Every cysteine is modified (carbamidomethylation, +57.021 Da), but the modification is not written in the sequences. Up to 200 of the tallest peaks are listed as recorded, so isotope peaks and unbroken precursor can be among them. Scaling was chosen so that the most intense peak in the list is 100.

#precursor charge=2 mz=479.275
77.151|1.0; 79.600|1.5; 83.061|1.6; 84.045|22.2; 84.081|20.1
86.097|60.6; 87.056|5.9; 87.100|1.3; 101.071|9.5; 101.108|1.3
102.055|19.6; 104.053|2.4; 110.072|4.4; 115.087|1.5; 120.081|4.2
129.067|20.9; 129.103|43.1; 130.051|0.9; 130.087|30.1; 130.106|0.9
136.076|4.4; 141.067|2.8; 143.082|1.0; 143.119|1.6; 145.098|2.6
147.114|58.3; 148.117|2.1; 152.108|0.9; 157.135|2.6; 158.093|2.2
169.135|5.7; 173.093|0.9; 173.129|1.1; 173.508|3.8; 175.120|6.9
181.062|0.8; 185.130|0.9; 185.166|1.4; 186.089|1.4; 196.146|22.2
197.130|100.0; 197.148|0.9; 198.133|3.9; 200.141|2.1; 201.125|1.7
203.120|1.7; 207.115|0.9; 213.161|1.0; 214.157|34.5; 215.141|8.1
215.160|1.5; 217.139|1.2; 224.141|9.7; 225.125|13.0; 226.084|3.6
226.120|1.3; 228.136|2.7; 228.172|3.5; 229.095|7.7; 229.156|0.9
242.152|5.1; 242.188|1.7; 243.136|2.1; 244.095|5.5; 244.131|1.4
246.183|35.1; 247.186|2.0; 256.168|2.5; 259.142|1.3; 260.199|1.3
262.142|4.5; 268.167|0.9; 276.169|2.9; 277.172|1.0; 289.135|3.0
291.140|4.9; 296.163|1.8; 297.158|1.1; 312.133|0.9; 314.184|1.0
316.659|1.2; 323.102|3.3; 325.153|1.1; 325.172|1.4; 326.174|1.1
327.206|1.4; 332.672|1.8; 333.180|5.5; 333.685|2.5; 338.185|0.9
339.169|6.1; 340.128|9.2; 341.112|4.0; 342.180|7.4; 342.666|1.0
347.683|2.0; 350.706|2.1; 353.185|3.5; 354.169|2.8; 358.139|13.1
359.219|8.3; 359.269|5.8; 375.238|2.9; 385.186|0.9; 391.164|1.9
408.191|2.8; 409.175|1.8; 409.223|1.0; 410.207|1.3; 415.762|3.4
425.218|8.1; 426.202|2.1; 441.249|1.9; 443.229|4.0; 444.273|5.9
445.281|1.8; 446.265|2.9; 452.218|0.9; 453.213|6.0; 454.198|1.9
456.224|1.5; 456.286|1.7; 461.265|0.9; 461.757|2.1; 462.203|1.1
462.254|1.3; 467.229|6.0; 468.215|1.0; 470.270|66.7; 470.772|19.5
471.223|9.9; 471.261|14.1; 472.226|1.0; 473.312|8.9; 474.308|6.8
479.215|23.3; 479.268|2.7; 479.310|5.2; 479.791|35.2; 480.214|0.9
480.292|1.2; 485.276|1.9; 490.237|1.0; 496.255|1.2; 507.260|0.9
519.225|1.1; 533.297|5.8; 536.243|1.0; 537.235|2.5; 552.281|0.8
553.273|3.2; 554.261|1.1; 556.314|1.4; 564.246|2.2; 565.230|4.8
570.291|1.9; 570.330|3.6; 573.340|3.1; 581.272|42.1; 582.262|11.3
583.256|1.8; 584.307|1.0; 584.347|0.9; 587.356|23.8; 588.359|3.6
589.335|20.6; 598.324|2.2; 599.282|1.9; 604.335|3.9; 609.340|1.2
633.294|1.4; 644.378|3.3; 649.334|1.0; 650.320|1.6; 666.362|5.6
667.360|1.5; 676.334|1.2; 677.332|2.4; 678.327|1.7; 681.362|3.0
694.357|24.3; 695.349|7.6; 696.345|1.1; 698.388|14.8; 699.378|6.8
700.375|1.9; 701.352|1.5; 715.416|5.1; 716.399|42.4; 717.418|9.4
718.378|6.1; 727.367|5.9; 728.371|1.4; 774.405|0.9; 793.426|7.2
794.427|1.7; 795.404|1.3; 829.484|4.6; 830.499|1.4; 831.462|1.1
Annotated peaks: 147.11: y1, 246.18: y2, 359.27: y3, 473.31: y4, 587.36: y5, 716.40: y6, 829.48: y7, 242.15: b2, 599.28: b5, 129.10: y1-H2O, 130.09: y1-NH3, 228.17: y2-H2O, 229.16: y2-NH3, 456.29: y4-NH3, 570.33: y5-NH3, 698.39: y6-H2O, 699.38: y6-NH3, 224.14: b2-H2O, 225.13: b2-NH3, 353.19: b3-H2O, 354.17: b3-NH3, 467.23: b4-H2O, 468.22: b4-NH3, 581.27: b5-H2O, 582.26: b5-NH3, 694.36: b6-H2O, 793.43: b7-H2O, 101.07: a1, 214.16: a2, 470.27: precursor-H2O^2, 185.17: internal IV-CO, 200.14: internal NI-CO, 213.16: internal IV, 215.14: internal IE-CO, 226.08: internal EN-H2O, 228.14: internal NI, 229.10: internal NN, 243.14: internal IE, 244.10: internal EN, 327.21: internal NIV, 340.13: internal ENN-H2O, 342.18: internal NNI, 358.14: internal ENN, 441.25: internal NNIV, 471.22: internal IENN, 84.05: immonium E-H2O, 84.08: immonium K-NH3, 86.10: immonium L/I, 87.06: immonium N, 101.11: immonium K, 102.06: immonium E, 87.10: immonium L/I iso1, 130.11: y1-H2O iso1, 148.12: y1 iso1, 215.16: a2 iso1, 247.19: y2 iso1, 470.77: precursor-H2O^2 iso1, 472.23: internal IENN iso1, 588.36: y5 iso1, 700.38: y6-NH3 iso1, 794.43: b7-H2O iso1
ID: QIENNIVK 99%
Elemental formula: C41H72N12O14; Intensity explained: 58%; Backbone bonds with an ion: 7 of 7; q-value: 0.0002; Taxon: Saccharomyces cerevisiae; Measured neutral mass: 956.535 Da; Order taken from the database: none
Probable co-eluting peptide: QLNASLADK (2+), giving 262.14: y2, 333.18: y3, 446.27: y4, 533.30: y5, 604.34: y6, 718.38: y7, 831.46: y8

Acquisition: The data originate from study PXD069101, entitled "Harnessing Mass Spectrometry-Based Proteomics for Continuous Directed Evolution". This one is from Saccharomyces cerevisiae. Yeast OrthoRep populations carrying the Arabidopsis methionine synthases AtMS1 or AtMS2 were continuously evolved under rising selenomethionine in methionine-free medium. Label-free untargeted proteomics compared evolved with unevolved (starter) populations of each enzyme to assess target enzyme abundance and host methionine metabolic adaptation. Conditions of this sample: method: nano C18 LC, Orbitrap Fusion DDA, label-free. For digestion, trypsin was used. Fragmentation technique: HCD.